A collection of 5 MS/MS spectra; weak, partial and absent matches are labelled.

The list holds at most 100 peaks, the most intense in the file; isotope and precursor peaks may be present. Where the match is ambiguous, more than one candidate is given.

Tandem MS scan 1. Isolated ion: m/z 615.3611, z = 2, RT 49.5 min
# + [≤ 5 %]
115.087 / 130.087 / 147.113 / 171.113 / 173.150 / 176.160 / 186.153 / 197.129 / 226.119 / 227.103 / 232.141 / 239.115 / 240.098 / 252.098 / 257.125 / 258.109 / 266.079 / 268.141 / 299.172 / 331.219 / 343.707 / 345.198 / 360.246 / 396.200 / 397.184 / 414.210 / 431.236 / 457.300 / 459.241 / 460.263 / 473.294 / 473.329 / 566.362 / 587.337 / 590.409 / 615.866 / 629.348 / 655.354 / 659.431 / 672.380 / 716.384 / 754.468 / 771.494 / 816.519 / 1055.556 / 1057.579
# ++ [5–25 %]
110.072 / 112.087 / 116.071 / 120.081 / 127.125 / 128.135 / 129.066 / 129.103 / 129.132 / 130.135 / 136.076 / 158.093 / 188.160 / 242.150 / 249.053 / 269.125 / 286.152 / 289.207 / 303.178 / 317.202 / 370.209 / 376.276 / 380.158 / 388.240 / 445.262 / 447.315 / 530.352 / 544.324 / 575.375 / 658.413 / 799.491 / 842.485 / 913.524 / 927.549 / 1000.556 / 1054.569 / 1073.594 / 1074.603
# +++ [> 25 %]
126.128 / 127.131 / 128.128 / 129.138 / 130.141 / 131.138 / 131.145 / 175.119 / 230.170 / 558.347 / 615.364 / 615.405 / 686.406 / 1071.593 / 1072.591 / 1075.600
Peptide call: (tmt)-SAGLQLQQR
Conf.: confident, 99%
Mods: a TMT 6/10/11-plex tag on the N-terminus
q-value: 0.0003
Fragment assignments: reporter at 130.141, reporter at 131.138, reporter at 127.131, precursor^2+ at 615.364, reporter at 131.145, reporter at 128.128, whole tag at 230.170, b5 at 686.406, reporter at 129.138, y1 at 175.119, reporter at 126.128, b4 at 558.347, b3 at 445.262, reporter at 129.132, reporter at 127.125, reporter at 128.135, reporter at 130.135, b6 at 799.491, y8 at 913.524, a4 at 530.352, y1-NH3 at 158.093, b1 at 317.202, y7 at 842.485, internal-AGL at 242.150, y2-NH3 at 286.152, a5 at 658.413, a1 at 289.207, b7 at 927.549, imm. R-NH3 at 112.087, b2 at 388.240, internal-QLQ at 370.209, y4 at 544.324, y2 at 303.178, y3 at 431.236, y5 at 672.380, a2 at 360.246, internal-GLQ at 299.172, precursor^2+ M+1 at 615.866, a6 at 771.494, y5-NH3 at 655.354, y3-NH3 at 414.210

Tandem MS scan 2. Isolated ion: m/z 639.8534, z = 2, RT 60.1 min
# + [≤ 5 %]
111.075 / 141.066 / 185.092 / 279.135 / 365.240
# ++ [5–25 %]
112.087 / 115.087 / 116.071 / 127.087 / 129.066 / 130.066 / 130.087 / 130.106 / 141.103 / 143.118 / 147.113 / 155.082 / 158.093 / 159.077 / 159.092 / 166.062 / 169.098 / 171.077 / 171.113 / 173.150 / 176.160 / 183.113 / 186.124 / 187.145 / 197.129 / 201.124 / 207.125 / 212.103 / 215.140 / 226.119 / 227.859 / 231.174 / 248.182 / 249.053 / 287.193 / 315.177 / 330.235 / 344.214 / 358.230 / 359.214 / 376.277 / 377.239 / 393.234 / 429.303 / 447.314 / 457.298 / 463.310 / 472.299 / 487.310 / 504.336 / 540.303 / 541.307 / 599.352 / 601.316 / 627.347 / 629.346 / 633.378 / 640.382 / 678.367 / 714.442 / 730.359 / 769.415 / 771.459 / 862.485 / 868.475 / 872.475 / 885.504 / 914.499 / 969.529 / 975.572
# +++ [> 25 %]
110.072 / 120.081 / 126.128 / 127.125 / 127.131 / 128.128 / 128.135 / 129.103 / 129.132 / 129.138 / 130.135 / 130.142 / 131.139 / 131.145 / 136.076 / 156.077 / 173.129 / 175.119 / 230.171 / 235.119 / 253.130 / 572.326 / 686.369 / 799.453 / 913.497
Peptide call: (tmt)-GAVDGGLNIPH
Conf.: confident, 99%
Mods: a TMT 6/10/11-plex tag on the N-terminus
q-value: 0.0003
Fragment assignments: reporter at 128.128, y1 at 156.077, reporter at 127.131, whole tag at 230.171, reporter at 130.135, reporter at 130.142, b8 at 913.497, imm. H at 110.072, y2-H2O at 235.119, reporter at 126.128, y2 at 253.130, b6 at 686.369, reporter at 131.139, reporter at 129.138, b4 at 572.326, reporter at 129.132, reporter at 131.145, b7 at 799.453, reporter at 128.135, reporter at 127.125, b2 at 358.230, a7 at 771.459, a8 at 885.504, b3 at 457.298, a2 at 330.235, b5 at 629.346, a3 at 429.303, b1 at 287.193, b8 M+1 at 914.499, whole tag M+1 at 231.174, imm. H M+1 at 111.075

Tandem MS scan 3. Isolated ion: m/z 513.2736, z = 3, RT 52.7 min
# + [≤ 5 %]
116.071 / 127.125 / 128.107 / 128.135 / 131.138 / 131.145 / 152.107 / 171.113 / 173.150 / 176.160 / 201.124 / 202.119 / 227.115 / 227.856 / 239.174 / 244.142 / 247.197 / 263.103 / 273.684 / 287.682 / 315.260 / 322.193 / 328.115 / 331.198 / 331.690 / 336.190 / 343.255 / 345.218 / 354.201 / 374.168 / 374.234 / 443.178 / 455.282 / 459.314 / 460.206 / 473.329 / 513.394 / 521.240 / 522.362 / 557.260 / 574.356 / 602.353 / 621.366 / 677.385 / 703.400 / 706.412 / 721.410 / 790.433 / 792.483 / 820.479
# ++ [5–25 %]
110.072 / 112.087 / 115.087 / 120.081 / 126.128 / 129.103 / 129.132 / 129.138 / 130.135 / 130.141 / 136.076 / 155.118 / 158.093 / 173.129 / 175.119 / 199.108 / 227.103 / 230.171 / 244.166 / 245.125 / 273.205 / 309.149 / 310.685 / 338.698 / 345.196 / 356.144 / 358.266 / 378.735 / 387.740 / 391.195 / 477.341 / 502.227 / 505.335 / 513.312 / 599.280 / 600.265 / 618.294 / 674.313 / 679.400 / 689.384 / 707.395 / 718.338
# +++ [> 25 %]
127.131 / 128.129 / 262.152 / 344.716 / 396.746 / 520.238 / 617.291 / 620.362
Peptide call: (tmt)-KFDSLTPEESR
Conf.: likely, 70%
Competing matches: K(tmt)FDSLTPEESR - unlikely, 25%
Fragment assignments for the leading candidate: y5 at 617.291, reporter at 128.129, y2 at 262.152, y4 at 520.238, b3 at 620.362, reporter at 127.131, whole tag at 230.171, y1 at 175.119, y3 at 391.195, imm. F at 120.081, y5^2+ at 309.149, internal-PE at 227.103, reporter at 130.135, b4 at 707.395, b1 at 358.266, internal-TP at 199.108, y1-NH3 at 158.093, y6 at 718.338, reporter at 130.141, reporter at 129.138, b2 at 505.335, b4-H2O at 689.384, internal-SL-CO at 173.129, y2-NH3 at 245.125, internal-PEE at 356.144, b3^2+ at 310.685, y5-NH3 at 600.265, a4 at 679.400, y5 M+1 at 618.294, y4-H2O at 502.227, b2-H2O^2+ at 244.166, b4-H2O^2+ at 345.196, imm. R-NH3 at 112.087, y5-H2O at 599.280, reporter at 126.128, reporter at 129.132, a2 at 477.341, y4 M+1 at 521.240, b4^2+ at 354.201, a5 at 792.483, reporter at 127.125, reporter at 131.145, internal-TP-CO at 171.113, reporter at 128.135, b5 at 820.479, internal-SL at 201.124, internal-FD at 263.103, reporter at 131.138, b3-H2O at 602.353, internal-PEES at 443.178, y3-NH3 at 374.168, y2-H2O at 244.142, b3 M+1 at 621.366

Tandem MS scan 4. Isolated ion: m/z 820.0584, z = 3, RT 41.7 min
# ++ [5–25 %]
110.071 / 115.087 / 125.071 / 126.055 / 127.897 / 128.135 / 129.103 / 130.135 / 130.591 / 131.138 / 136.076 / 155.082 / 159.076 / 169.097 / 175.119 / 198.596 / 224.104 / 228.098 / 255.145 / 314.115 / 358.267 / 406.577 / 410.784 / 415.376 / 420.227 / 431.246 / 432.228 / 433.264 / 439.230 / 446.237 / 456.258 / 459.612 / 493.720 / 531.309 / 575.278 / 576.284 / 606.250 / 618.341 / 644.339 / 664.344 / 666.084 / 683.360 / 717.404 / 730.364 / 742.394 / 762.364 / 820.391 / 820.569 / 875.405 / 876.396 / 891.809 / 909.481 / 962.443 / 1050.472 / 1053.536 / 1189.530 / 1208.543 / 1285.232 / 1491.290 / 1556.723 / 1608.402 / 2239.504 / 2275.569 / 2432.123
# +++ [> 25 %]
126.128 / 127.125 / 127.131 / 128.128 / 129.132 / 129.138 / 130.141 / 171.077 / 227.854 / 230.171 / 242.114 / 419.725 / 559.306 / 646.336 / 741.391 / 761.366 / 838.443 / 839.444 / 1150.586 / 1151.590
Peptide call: (tmt)-SNQSN(deam)NSSASTPGSAPPSTPSPR
Conf.: probable, 95%
Mods: a TMT 6/10/11-plex tag on the N-terminus and deamidation on N5
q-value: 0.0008
Fragment assignments: y8 at 838.443, y12 M+1 at 1151.590, y12 at 1150.586, y8 M+1 at 839.444, reporter at 126.128, reporter at 128.128, y7 at 741.391, reporter at 129.138, reporter at 127.131, reporter at 127.125, y8^2+ at 419.725, reporter at 129.132, internal-PGS at 242.114, b5 at 761.366, whole tag at 230.171, reporter at 130.141, b3 at 559.306, b4 at 646.336, b2 at 431.246, reporter at 130.135, b7 at 962.443, internal-PG at 155.082, reporter at 128.135, y7 M+1 at 742.394, y8^2+ M+1 at 420.227, internal-PGS-H2O at 224.104, b6 at 875.405, a3 at 531.309, a4 at 618.341, y2-NH3 at 255.145, y1 at 175.119, y11 at 1053.536, b10-H2O at 1189.530, internal-AP at 169.097, y4 at 456.258, y4-NH3 at 439.230, y9 at 909.481, b5 M+1 at 762.364, internal-SA at 159.076, y6 at 644.339, reporter at 131.138, y9-H2O^2+ at 446.237

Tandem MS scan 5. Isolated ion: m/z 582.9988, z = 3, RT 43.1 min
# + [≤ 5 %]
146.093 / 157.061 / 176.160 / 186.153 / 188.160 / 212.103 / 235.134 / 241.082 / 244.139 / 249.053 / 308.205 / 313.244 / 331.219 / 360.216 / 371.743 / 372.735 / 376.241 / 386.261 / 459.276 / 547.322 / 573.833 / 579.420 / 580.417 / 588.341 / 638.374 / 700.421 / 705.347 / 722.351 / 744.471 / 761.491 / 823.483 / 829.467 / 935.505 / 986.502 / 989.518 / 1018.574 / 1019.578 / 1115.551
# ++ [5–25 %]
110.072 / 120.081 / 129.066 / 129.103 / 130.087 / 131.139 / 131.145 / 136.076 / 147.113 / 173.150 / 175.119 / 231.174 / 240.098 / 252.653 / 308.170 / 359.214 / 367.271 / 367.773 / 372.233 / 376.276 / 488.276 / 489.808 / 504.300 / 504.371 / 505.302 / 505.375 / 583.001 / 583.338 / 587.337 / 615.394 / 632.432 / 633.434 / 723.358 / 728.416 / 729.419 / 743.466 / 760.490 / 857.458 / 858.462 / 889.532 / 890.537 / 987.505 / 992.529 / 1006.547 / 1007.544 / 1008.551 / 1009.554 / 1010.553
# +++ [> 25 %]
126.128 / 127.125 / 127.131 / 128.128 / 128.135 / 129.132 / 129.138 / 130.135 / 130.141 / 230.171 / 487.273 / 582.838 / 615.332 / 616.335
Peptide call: no confident match

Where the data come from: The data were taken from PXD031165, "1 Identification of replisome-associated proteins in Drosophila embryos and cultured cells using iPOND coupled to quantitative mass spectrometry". The sample comes from Drosophila melanogaster. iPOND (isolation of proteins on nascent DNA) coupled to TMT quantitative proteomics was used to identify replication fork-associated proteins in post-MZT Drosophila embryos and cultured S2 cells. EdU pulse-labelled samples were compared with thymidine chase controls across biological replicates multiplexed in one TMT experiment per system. Conditions of this sample: extract: iPOND streptavidin pull-down of EdU-labelled nascent chromatin; multiplexed conditions: EdU pulse and thymidine chase replicates. Proteolysis was carried out with trypsin. The fragmentation method was HCD.